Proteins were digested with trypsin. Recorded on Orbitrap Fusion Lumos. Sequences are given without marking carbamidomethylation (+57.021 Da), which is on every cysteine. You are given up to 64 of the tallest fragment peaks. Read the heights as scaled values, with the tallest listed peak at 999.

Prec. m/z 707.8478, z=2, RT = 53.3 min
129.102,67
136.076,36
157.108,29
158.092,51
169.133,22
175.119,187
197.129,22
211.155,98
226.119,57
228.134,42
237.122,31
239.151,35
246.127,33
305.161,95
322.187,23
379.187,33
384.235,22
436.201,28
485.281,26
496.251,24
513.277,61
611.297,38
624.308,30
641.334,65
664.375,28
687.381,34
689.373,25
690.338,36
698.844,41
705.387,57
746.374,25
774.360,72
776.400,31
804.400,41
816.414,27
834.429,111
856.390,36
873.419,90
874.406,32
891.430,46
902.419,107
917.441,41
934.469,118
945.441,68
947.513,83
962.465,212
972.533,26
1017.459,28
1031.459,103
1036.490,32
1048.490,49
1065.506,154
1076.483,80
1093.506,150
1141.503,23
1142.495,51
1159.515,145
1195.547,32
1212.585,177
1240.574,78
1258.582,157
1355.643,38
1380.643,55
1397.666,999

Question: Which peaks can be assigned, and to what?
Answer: 175.119 [y1+ +R]; 322.187 [y2+ +F]; 611.297 [y5+ +SAM]; 774.360 [y6+ +Y]; 902.419 [y7+ +Q]; 1031.459 [y8+ +E]; 1159.515 [y9+ +Q]; 1258.582 [y10+ +V]; 384.235 [b3+ +RVQ]; 513.277 [b4+ +E]; 641.334 [b5+ +Q]; 804.400 [b6+ +Y]; 891.430 [b7+ +S]; 962.465 [b8+ +A]; 1093.506 [b9+ +M]; 1240.574 [b10+ +F]; 157.108 [y1-H2O+]; 158.092 [y1-NH3+]; 305.161 [y2-NH3+]; 436.201 [y3-NH3+]; 1141.503 [y9-H2O+]; 1142.495 [y9-NH3+]; 239.151 [b2-NH3+]; 496.251 [b4-NH3+]; 624.308 [b5-NH3+]; 873.419 [b7-H2O+]; 874.406 [b7-NH3+]; 945.441 [b8-NH3+]; 1076.483 [b9-NH3+]; 485.281 [a4+]; 776.400 [a6+]; 934.469 [a8+]; 1065.506 [a9+]; 1212.585 [a10+]; 698.844 [p-H2O++]; 228.134 [internal-VQ]; 136.076 [immonium Y]

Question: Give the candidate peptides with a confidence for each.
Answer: RVQEQYSAMFR (confident)